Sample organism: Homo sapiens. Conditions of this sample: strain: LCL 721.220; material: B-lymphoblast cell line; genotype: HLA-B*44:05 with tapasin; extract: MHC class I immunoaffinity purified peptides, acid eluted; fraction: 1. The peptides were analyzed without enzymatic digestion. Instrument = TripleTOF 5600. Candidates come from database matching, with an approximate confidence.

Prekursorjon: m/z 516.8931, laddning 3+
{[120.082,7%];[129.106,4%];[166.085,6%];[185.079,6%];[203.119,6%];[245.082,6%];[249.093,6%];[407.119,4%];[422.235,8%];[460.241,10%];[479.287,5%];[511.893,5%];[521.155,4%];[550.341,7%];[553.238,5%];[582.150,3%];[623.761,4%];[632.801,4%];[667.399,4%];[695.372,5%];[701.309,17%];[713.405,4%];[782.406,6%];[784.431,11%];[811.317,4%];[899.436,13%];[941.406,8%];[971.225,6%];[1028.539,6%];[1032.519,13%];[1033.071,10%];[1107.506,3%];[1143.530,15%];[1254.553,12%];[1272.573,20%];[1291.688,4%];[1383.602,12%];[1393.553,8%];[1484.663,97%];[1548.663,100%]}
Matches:
1) M[Oxidation]EEDEDAYKKQF	0.99
Molecular formula: C66H97N15O26S
Theoretical neutral mass: 1547.6450 Da
Precursor mass error: +8.0 ppm
Bond coverage: 9 of 11
Protein match: Large ribosomal subunit protein uL18 (RPL5, P46777)
Protein positions: 212-223
Neutral mass: 1547.657 Da
Fragment matches: 166.09 [y1 +F], 422.24 [y3 +KQ], 550.34 [y4 +K], 713.41 [y5 +Y], 784.43 [y6 +A], 1143.53 [y9 +DED], 1272.57 [y10 +E], 701.31 [y11++ +E], 521.16 [b4], 1254.55 [y10-H2O], 1383.60 [y11-H2O], 249.09 [a2], 120.08 [imm. F]